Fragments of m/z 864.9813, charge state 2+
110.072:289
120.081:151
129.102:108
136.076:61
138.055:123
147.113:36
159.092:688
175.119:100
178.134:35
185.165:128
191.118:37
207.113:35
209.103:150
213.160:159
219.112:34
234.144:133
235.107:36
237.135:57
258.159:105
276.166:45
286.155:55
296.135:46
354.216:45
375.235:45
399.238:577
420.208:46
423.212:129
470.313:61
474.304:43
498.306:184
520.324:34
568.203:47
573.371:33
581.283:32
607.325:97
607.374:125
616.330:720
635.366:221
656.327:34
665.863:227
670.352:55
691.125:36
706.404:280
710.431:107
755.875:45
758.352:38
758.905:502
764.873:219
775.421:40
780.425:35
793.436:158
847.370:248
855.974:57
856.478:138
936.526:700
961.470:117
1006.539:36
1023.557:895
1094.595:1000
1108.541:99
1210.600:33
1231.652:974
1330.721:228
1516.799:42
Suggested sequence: LVWVHASPEHVVVTR
Est. probability: 99%
Monoisotopic mass: 1727.9471 Da
Intensity explained: 82%
Protein match: Inter-alpha-trypsin inhibitor heavy chain H4 (ITIH4, Q14624)
Protein's organism: Homo sapiens
Observed mass: 1727.948 Da
Stretches of unproven order: L1-V2, P8-E9
Fragment assignments: {"175.12": "y1", "276.17": "y2", "375.24": "y3", "474.30": "y4", "573.37": "y5", "710.43": "y6", "936.53": "y8", "1023.56": "y9", "1094.60": "y10", "1231.65": "y11", "616.33": "y11²⁺", "1330.72": "y12", "665.86": "y12²⁺", "1516.80": "y13", "758.91": "y13²⁺", "213.16": "b2", "399.24": "b3", "498.31": "b4", "635.37": "b5", "706.40": "b6", "793.44": "b7", "1006.54": "y9-NH3", "607.33": "y11-H2O²⁺", "775.42": "b7-H2O", "185.17": "a2", "470.31": "a4", "607.37": "a5", "855.97": "parent-H2O²⁺", "209.10": "int HA", "237.14": "int VH", "258.16": "int VW-CO", "286.16": "int VW", "296.14": "int HAS", "423.21": "int WVH", "110.07": "H immonium", "159.09": "W immonium"}

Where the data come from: Species sampled: Homo sapiens. The sample: extract: depleted plasma, basic reversed-phase peptide fraction; fraction: 6. The fragmentation method was HCD.